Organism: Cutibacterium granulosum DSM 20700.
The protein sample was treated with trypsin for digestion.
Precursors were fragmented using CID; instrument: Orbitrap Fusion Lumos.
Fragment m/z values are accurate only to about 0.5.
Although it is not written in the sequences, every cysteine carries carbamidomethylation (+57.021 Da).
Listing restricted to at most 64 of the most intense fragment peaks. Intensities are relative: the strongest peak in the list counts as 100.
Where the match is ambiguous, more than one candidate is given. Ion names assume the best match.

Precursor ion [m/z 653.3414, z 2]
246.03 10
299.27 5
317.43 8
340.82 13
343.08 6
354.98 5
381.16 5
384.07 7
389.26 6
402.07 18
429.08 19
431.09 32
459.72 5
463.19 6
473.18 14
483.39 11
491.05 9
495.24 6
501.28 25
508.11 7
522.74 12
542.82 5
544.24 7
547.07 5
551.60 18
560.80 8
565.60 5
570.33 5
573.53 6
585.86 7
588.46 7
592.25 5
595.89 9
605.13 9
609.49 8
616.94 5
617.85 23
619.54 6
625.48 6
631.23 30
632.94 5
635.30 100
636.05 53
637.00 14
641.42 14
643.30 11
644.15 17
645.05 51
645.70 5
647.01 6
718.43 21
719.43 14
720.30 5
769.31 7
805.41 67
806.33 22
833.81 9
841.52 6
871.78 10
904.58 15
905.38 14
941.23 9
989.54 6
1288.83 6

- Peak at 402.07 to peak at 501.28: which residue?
  Difference 99.21, in line with valine (V) (residue mass 99.07).

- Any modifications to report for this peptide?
  None to report.

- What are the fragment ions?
  246.03 -> y2 or a3, 299.27 -> y3-H2O, 384.07 -> b4-H2O, 402.07 -> b4, 431.09 -> y4, 473.18 -> a5, 483.39 -> b5-H2O, 501.28 -> b5, 544.24 -> y5, 570.33 -> b6-H2O, 588.46 -> b6, 631.23 -> y6, 644.15 -> precursor-H2O++, 718.43 -> y7, 805.41 -> y8, 806.33 -> y8 isotope, 904.58 -> y9, 989.54 -> b10

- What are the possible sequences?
  VSSQVSSSLNAAR (99%)

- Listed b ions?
  b4, b5, b6 and b10.